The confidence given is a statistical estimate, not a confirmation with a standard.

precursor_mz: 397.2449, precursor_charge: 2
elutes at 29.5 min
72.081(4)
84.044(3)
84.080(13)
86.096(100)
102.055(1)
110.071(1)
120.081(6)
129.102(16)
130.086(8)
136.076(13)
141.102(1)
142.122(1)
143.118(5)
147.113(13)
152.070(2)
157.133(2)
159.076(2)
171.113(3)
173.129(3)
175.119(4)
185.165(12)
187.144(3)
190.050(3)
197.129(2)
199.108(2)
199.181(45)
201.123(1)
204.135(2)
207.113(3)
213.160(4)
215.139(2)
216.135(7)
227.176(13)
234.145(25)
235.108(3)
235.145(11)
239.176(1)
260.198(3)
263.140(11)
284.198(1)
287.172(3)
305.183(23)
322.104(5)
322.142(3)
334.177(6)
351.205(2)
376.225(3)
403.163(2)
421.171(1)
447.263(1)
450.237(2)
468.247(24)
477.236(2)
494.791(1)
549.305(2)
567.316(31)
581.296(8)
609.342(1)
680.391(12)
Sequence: LLVYASK, probability 99%
PTMs: none
Mass error: +0.9 ppm
Cleavages seen: 6 of 6
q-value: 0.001
Marked peaks:
ion	m/z
Imm-V	72.081
Imm-K-NH3	84.080
Imm-L/I	86.096
y(1)-H2O+	129.102
y(1)-NH3+	130.086
Imm-Y	136.076
y(1)+	147.113
internal-AS	159.076
internal-LV-CO	185.165
a(2)+	199.181
internal-YA-CO	207.113
internal-LV	213.160
y(2)-H2O+	216.135
b(2)+	227.176
y(2)+	234.145
internal-YA	235.108
internal-VY-CO	235.145
internal-VY	263.140
y(3)-H2O+	287.172
y(3)+	305.183
internal-YAS	322.142
internal-VYA	334.177
internal-LVY	376.225
internal-LVYA	447.263
y(4)-H2O+	450.237
y(4)+	468.247
y(5)-H2O+	549.305
y(5)+	567.316
y(6)+	680.391

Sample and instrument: Origin (species): Lathyrus oleraceus. Sample details: material: chloroplast membrane fraction; extract: sucrose gradient membrane fraction, in-gel tryptic digest. Peptides were produced with trypsin as the protease. Tandem mass spectra were obtained on Orbitrap Eclipse.